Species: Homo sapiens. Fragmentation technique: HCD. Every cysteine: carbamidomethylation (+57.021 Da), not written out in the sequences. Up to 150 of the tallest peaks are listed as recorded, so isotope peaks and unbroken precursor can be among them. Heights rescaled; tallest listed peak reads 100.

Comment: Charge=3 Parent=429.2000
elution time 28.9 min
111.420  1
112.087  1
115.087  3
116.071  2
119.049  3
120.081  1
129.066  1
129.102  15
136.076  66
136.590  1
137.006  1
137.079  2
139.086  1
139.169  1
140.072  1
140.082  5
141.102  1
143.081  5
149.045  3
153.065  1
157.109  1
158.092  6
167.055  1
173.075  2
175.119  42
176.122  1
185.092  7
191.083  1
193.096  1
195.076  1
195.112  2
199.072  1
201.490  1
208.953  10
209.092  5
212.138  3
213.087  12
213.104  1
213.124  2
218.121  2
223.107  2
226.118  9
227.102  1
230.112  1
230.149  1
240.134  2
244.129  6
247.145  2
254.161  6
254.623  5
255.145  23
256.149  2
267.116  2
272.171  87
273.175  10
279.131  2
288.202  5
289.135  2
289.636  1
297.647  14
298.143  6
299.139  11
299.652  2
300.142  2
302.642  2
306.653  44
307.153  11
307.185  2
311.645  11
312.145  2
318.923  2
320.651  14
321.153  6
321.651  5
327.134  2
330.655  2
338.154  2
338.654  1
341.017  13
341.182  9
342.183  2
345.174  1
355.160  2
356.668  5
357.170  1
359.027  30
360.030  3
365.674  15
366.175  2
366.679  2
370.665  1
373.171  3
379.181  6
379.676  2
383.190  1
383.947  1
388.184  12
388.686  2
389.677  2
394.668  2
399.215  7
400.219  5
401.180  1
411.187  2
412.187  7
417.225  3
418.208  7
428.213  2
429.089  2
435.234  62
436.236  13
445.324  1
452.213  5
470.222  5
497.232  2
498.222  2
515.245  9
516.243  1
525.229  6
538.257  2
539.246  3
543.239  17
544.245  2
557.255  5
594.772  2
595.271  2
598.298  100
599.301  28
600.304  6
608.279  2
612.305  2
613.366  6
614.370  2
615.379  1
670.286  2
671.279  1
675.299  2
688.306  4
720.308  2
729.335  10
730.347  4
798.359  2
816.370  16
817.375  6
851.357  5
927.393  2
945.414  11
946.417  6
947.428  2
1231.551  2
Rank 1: PDKESMYYPR (prob. 99%)
Mods: none
Error: -2.1 ppm
Intensity explained: 59%
Cleavages seen: 9 of 9
Protein: Ganglioside-induced differentiation-associated protein 1 (GDAP1, Q8TB36)
Precursor neutral mass: 1284.578 Da
Matched peaks: imm. R-NH3 at 112.087; imm. Y at 136.076; y2(2+) at 136.590; imm. Y M+1 at 137.079; y1-H2O at 157.109; y1-NH3 at 158.092; y1 at 175.119; y1 M+1 at 176.122; a2 at 185.092; b2-H2O at 195.076; b2 at 213.087; y3(2+) at 218.121; b4-NH3(2+) at 227.102; int. DK at 244.129; y2-H2O at 254.161; y2-NH3 at 255.145; y2-NH3 M+1 at 256.149; y2 at 272.171; y2 M+1 at 273.175; b5(2+) at 279.131; int. YY-CO at 299.139; y4(2+) at 299.652; int. YY-CO M+1 at 300.142; int. YY at 327.134; b3 at 341.182; b3 M+1 at 342.183; int. KES at 345.174; int. DKE-H2O at 355.160; int. DKE at 373.171; y3-H2O at 417.225; y3-NH3 at 418.208; y3 at 435.234; y3 M+1 at 436.236; b4-H2O at 452.213; b4 at 470.222; b5-H2O at 539.246; b5 at 557.255; y9(2+) at 594.772; y9(2+) M+1 at 595.271; y4 at 598.298; y4 M+1 at 599.301; y4 M+2 at 600.304; b6-H2O at 670.286; y5 at 729.335; y6-H2O at 798.359; y6 at 816.370; y6 M+1 at 817.375; b7 at 851.357; y7-H2O at 927.393; y7 at 945.414; y7 M+1 at 946.417; y7 M+2 at 947.428